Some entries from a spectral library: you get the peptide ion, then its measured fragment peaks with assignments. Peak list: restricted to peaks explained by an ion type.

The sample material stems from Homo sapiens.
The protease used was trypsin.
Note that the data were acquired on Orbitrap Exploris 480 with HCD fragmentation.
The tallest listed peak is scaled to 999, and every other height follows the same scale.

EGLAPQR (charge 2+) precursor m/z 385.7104
112.087	12	immonium R-NH3
143.118	39	int(GL-CO)
157.133	27	int(LA-CO)
158.092	15	y1-NH3
159.077	34	a2
169.060	84	b2-H2O
171.112	18	int(GL)
175.118	251	y1
185.128	14	int(LA)
187.071	115	b2
198.124	11	int(PQ-CO)
226.118	54	int(PQ)
236.136	32	y4^2
282.144	183	b3-H2O
286.150	42	y2-NH3
300.155	35	b3
303.177	89	y2
353.182	11	b4-H2O
382.218	40	y3-H2O
383.203	95	y3-NH3
400.229	999	y3
453.257	11	y4-H2O
454.241	24	y4-NH3
471.266	405	y4
584.351	70	y5
641.372	83	y6
Conf.: confident, 99%

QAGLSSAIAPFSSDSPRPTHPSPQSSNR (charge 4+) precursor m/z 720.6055
110.071	109	immonium H
120.080	109	immonium F
141.101	59	int(AP-CO)
157.133	86	int(AI-CO)
169.097	51	int(AP)
172.108	143	a2
175.118	132	y1
183.076	56	b2-NH3
185.092	59	int(SP)
185.128	71	int(AI)
200.102	171	b2
201.123	52	int(LS)
217.133	108	int(PF-CO)
228.096	119	int(SSA-H2O)
239.114	51	b3-H2O
245.127	71	int(PF)
246.105	62	int(SSA)
257.123	121	b3
272.159	86	int(SAI)
344.671	188	y6^2
353.179	117	b4-NH3
359.191	58	int(LSSA)
370.209	48	b4
436.713	127	y8^2
440.209	112	b5-NH3
597.297	132	b7-H2O
615.310	51	b7
688.332	371	y6
694.329	458	y19^3
710.379	72	b8-H2O
718.008	180	y20^3
730.865	60	y13^2
774.385	317	y14^2
781.419	79	b9-H2O
872.419	142	y8
875.416	132	y16^2
910.422	76	y17-NH3^2
918.931	389	y17^2
992.463	250	y18^2
995.499	62	b20-H2O^2
995.986	53	b20-NH3^2
1031.986	51	y19-H2O^2
1032.479	128	y19-NH3^2
1040.993	999	y19^2
1076.515	373	y20^2
1133.061	81	y21^2
Conf.: confident, 99%

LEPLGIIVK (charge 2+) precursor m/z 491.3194
129.102	226	y1-H2O
130.086	128	y1-NH3
143.118	23	int(LG-CO)
147.113	256	y1
171.113	30	int(LG)
183.149	323	int(PL-CO)
199.181	90	int(II-CO)
211.143	175	int(PL)
215.138	999	a2
227.176	52	int(II)
228.172	26	y2-H2O
243.133	375	b2
246.181	142	y2
268.165	241	int(PLG)
284.195	177	int(LGI)
359.265	145	y3
370.257	578	y7^2
381.248	468	int(PLGI)
383.266	56	int(GIIV)
472.350	27	y4
494.333	313	int(PLGII)
529.369	472	y5
593.403	153	int(PLGIIV)
642.454	339	y6
739.506	729	y7
850.534	21	y8-H2O
Conf.: confident, 99%

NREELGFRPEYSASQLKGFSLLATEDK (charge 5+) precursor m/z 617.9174
120.080	445	immonium F
129.102	548	y1-H2O
136.075	248	immonium Y
147.112	230	y1
262.139	364	y2
373.169	149	y3-H2O
391.182	151	y3
410.203	150	b10^3
492.228	486	y4
545.249	186	y5-H2O
563.266	999	y5
614.807	157	b10^2
658.337	107	y6-H2O
676.347	320	y6
696.344	145	b11^2
730.845	129	b12-H2O^2
739.856	116	b12^2
740.358	131	b12^2 isotope
766.382	207	b20^3
775.373	185	b13^2
775.875	226	b13^2 isotope
818.884	142	b14^2
882.917	508	b15^2
939.458	703	b16^2
1003.510	141	b17^2
Conf.: confident, 98%

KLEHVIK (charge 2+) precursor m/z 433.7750
110.071	302	immonium H
129.102	999	y1-H2O
130.086	360	y1-NH3
147.112	520	y1
260.196	145	y2
348.166	41	int(EHV-H2O)
359.264	56	y3
366.175	175	int(EHV)
380.191	155	int(LEH)
425.262	126	precursor-NH3^2
479.260	212	int(LEHV)
491.259	102	b4-NH3
496.323	91	y4
508.286	200	b4
579.360	88	a5
590.330	104	b5-NH3
607.355	264	b5
625.367	179	y5
720.441	64	b6
738.447	269	y6
Conf.: confident, 99%